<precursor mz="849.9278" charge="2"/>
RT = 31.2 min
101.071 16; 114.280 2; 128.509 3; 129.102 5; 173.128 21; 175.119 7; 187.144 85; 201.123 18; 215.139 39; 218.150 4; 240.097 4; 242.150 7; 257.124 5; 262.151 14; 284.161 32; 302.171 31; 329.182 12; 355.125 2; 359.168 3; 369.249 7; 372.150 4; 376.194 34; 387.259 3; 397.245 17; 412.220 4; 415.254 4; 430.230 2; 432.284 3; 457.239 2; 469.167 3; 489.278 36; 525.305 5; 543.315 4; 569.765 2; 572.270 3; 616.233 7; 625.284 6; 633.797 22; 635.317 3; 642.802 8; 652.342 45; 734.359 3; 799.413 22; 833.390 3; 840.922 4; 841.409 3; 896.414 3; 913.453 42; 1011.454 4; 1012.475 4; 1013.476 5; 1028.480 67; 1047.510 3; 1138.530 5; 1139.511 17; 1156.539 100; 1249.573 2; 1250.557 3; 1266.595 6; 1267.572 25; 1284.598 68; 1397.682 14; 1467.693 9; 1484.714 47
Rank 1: TISLQQDNFYLNSR, probability 0.99
Molecular formula: C74H115N21O25
Calculated monoisotopic mass: 1697.8373 Da
Error: +2.2 ppm
Share of listed intensity explained: 92%
Backbone bonds with an ion: 12 of 13
Taxon: Cellulophaga lytica
Residues whose order the peaks leave open: T1-I2
Fragment matches: 101.071 [Imm-Q], 173.128 [internal IS-CO], 175.119 [y1], 187.144 [a2], 201.123 [internal IS], 215.139 [b2], 242.150 [internal LQ], 257.124 [internal QQ], 262.151 [y2], 284.161 [b3-H2O], 302.171 [b3], 329.182 [internal SLQ], 359.168 [y3-NH3], 372.150 [internal QQD], 376.194 [y3], 387.259 [a4], 397.245 [b4-H2O], 415.254 [b4], 457.239 [internal SLQQ], 489.278 [y4], 525.305 [b5-H2O], 543.315 [b5], 569.765 [y9-H2O^2], 633.797 [y10-H2O^2], 635.317 [y5-NH3], 642.802 [y10^2], 652.342 [y5], 799.413 [y6], 840.922 [precursor-H2O^2], 841.409 [precursor-NH3^2], 913.453 [y7], 1011.454 [y8-NH3], 1028.480 [y8], 1047.510 [b9], 1138.530 [y9-H2O], 1139.511 [y9-NH3], 1156.539 [y9], 1266.595 [y10-H2O], 1267.572 [y10-NH3], 1284.598 [y10], 1397.682 [y11], 1467.693 [y12-NH3], 1484.714 [y12]

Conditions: Species in the dataset: Cellulophaga lytica and Pseudosulfitobacter pseudonitzschiae. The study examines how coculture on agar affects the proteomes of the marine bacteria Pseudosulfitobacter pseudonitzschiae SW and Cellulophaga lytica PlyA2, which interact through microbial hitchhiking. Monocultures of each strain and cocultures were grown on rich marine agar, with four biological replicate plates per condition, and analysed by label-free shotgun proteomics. The sample: material: cells from agar colonies; medium: RMAR agar (1.2% agar). The proteins underwent trypsin digestion. Acquisition: HCD on Orbitrap Exploris 480.